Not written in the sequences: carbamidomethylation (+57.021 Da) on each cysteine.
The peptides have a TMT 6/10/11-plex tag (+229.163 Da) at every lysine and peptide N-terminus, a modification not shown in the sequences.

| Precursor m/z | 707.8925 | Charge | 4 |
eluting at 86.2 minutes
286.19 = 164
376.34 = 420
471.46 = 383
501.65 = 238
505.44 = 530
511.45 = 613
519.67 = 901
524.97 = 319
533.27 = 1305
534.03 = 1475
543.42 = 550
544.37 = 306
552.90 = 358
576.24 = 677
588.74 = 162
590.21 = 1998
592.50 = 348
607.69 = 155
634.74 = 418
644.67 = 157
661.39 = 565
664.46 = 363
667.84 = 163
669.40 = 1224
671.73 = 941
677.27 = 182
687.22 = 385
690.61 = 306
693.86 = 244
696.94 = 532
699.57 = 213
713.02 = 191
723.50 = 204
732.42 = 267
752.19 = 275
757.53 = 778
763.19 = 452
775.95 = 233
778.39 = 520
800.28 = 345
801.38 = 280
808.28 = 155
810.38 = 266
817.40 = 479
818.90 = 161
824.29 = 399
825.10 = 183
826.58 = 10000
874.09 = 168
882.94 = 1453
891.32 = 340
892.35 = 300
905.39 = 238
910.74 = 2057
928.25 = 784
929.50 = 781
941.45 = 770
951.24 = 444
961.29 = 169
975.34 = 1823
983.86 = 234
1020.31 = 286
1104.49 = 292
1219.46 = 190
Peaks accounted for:
376.34  y1
505.44  y2
723.50  y4
882.94  y11++
951.24  y12++
543.42  b3
533.27  b7++
590.21  b8++
669.40  b13+++
910.74  b6-H2O
Peptide: VVDQEQHLPEKQDTFAEK - confident, 99%
PTMs: only the fixed ones
Precursor error: +3.0 ppm
Intensity explained: 24%
Bonds covered: 8 of 17
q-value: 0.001
Protein: Intermembrane lipid transfer protein VPS13A (VPS13A, Q96RL7)
Protein positions: 125-142
Protein's organism: Homo sapiens
Measured neutral mass: 2827.541 Da
Order taken from the database: V1-D3, Q4-Q6, P9-D13, F15-A16

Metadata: The biological source of the sample is Homo sapiens. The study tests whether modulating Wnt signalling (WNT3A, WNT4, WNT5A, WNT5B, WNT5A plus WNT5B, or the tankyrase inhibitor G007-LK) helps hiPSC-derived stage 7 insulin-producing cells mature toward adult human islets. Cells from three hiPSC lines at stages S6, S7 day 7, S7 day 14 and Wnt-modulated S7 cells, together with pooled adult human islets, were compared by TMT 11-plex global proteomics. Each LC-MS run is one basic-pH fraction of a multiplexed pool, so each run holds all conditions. Sample conditions: run type: fraction series; material: hiPSC-derived pancreatic endocrine cells and adult pancreatic islets (mixed in TMT pool); extract: basic pH reversed-phase peptide fraction. Proteolysis was carried out with trypsin. Spectra from Orbitrap Fusion, fragmentation method CID. MS2 resolution: low (0.5 m/z tolerance).